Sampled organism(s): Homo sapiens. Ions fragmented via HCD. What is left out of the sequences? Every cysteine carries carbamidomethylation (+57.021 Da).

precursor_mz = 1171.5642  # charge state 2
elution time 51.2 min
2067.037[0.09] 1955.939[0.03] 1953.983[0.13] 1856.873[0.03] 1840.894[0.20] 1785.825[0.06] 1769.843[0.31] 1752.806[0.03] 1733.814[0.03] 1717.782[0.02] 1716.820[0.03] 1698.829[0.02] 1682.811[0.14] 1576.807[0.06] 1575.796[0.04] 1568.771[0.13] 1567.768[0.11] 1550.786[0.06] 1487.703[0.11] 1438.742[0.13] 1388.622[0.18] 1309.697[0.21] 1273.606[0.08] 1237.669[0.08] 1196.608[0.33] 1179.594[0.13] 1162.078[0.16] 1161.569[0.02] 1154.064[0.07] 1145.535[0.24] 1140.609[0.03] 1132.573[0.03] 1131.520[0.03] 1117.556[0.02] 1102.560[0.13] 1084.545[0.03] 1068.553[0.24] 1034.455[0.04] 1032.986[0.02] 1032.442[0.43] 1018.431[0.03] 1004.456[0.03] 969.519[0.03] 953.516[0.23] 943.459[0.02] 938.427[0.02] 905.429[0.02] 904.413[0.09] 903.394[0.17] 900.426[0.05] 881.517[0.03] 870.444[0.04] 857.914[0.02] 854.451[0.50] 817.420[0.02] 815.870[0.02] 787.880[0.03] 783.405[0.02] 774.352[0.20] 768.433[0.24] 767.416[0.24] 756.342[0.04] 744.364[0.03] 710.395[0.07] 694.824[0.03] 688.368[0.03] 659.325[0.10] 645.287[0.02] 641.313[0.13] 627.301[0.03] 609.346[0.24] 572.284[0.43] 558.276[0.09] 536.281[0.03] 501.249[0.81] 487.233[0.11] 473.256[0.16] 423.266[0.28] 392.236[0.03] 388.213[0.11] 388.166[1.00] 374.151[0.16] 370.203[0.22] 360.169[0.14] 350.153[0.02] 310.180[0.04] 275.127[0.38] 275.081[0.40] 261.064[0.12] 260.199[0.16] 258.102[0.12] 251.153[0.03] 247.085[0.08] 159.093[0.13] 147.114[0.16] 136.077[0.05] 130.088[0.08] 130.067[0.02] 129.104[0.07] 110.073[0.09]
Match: HHLLASDEEIQDVSGTWYLK picked at isotope +1, strong
Matched intensity: 46%
Measured neutral mass: 2341.114 Da (M+1 peak)
Residues whose order the peaks leave open: none
Fragment matches:
m/z 110.073: Imm-H
m/z 129.104: y(1)-H2O
m/z 130.088: y(1)-NH3
m/z 136.077: Imm-Y
m/z 147.114: y(1)
m/z 159.093: Imm-W
m/z 251.153: int HL
m/z 260.199: y(2)
m/z 275.127: b(2)
m/z 350.153: int WY
m/z 370.203: b(3)-H2O
m/z 388.213: b(3)
m/z 423.266: y(3)
m/z 609.346: y(4)
m/z 694.824: b(12)(2+)
m/z 710.395: y(5)
m/z 744.364: b(13)(2+)
m/z 767.416: y(6)
m/z 787.880: b(14)(2+)
m/z 854.451: y(7)
m/z 857.914: b(16)-H2O(2+)
m/z 953.516: y(8)
m/z 1032.986: b(18)-NH3(2+)
m/z 1068.553: y(9)
m/z 1102.560: y(19)(2+)
m/z 1162.078: p-H2O(2+)
m/z 1179.594: y(10)-NH3
m/z 1196.608: y(10)
m/z 1309.697: y(11)
m/z 1438.742: y(12)
m/z 1487.703: b(13)
m/z 1567.768: y(13)
m/z 1568.771: y(13) isotope
m/z 1682.811: y(14)
m/z 1752.806: y(15)-NH3
m/z 1769.843: y(15)
m/z 1840.894: y(16)
m/z 1953.983: y(17)
m/z 2067.037: y(18)